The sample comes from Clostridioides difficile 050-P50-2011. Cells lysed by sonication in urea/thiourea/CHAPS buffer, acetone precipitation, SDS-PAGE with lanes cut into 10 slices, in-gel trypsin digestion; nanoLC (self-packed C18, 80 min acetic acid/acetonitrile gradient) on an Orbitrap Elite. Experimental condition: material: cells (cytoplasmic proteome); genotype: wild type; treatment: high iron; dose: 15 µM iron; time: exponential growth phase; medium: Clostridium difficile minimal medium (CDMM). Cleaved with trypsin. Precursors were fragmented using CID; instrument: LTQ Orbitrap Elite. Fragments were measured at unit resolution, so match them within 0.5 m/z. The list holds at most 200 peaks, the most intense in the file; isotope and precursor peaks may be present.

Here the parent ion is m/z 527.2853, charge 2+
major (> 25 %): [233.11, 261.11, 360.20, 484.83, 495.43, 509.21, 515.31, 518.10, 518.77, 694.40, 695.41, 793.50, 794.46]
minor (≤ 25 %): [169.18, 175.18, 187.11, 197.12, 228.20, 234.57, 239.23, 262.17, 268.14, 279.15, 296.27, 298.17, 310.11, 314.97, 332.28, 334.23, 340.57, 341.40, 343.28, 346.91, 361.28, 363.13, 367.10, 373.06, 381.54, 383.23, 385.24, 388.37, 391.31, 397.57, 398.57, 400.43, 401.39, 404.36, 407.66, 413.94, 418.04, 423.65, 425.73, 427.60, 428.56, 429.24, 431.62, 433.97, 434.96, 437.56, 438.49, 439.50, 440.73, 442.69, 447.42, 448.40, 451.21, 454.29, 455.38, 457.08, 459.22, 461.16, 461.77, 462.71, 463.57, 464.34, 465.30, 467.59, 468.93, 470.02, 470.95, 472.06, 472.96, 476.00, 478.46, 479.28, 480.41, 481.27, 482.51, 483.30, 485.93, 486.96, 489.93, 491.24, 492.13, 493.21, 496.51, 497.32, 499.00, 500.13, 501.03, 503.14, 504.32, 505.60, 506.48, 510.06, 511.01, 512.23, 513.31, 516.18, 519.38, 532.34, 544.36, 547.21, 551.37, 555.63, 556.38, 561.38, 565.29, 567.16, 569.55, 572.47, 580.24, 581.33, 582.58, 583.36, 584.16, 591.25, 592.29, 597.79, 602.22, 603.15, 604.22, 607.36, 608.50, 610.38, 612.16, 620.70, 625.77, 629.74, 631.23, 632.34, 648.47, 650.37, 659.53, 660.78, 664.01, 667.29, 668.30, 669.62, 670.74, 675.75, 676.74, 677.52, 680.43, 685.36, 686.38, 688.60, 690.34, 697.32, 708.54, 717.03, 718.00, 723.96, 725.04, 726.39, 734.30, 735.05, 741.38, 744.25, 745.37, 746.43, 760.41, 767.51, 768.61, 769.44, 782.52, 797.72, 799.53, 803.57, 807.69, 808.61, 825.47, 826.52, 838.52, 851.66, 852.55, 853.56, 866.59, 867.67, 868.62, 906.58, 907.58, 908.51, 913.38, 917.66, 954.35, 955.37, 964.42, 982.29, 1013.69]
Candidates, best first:
  M(ox)LVSPSIYK, probability 0.99
Modified residues: oxidation on M1
Mass error: -1.5 ppm
Intensity explained: 32%
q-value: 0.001
From protein: UPF0597 protein CD630_32320 (CD630_32320, Q17ZX7)
Protein positions: 40-48
Species: Clostridioides difficile
Ion assignments:
mz,ion
607.36,y5
694.40,y6
793.50,y7
906.58,y8
261.11,b2
360.20,b3
544.36,b5
429.24,b4-H2O
726.39,b7-H2O
233.11,a2
518.10,parent-H2O 2+
361.28,b3 isotope
608.50,y5 isotope
695.41,y6 isotope
794.46,y7 isotope